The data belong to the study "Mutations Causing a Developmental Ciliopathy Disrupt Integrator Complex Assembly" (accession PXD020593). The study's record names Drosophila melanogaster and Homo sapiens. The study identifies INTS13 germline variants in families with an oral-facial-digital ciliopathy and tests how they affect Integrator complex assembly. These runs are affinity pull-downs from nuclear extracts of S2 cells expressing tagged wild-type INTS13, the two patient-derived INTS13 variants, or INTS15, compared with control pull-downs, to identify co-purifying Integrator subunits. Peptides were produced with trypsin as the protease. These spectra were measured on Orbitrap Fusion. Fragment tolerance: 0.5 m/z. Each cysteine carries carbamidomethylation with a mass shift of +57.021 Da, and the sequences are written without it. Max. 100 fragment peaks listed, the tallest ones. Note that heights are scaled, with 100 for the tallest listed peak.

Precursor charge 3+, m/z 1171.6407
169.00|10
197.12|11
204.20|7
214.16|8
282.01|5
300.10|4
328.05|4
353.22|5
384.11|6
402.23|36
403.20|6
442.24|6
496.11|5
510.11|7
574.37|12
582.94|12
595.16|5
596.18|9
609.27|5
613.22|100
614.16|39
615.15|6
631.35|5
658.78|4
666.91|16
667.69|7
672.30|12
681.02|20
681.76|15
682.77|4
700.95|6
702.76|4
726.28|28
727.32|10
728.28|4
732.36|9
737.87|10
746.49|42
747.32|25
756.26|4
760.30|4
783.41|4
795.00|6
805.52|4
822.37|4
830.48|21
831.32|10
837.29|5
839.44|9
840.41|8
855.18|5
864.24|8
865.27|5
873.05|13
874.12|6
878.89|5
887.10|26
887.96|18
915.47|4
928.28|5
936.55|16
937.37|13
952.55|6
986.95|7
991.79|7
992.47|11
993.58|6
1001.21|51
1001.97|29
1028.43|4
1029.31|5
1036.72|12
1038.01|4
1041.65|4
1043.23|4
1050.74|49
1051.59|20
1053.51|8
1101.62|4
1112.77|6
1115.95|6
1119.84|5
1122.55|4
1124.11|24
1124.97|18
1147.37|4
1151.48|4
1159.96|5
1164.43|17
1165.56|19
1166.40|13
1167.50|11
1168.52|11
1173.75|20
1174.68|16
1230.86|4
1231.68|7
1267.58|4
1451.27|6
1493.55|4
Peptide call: QICSSVRPVHPVMPALVEVFVNTLIIPNPTGK (prob. 99%)
PTMs: only the fixed ones; Calculated monoisotopic mass: 3511.9047 Da; Cleavages seen: 20 of 31; Taxon: Drosophila melanogaster; Order not fixed by the main ion series: Q1-P8, V9-H10, P27-N28, P29-T30, G31-K32
Labelled peaks: y2+ 204.20; y4+ 402.23; y6+ 613.22; y7+ 726.28; y8+ 839.44; y9+ 952.55; y10+ 1053.51; b8+ 928.28; b10+ 1164.43; b10++ 582.94; b11++ 631.35; b12++ 681.02; b13++ 746.49; b14++ 795.00; b15++ 830.48; b16++ 887.10; b17++ 936.55; b18++ 1001.21; b19++ 1050.74; b20++ 1124.11; b21++ 1173.75; y6-H2O+ 595.16; y6-NH3+ 596.18; y8-NH3+ 822.37; a2+ 214.16; b18-NH3++ or b18-H2O++ 992.47; y4+ 13C 403.20; y6+ 13C 614.16; y7+ 13C 727.32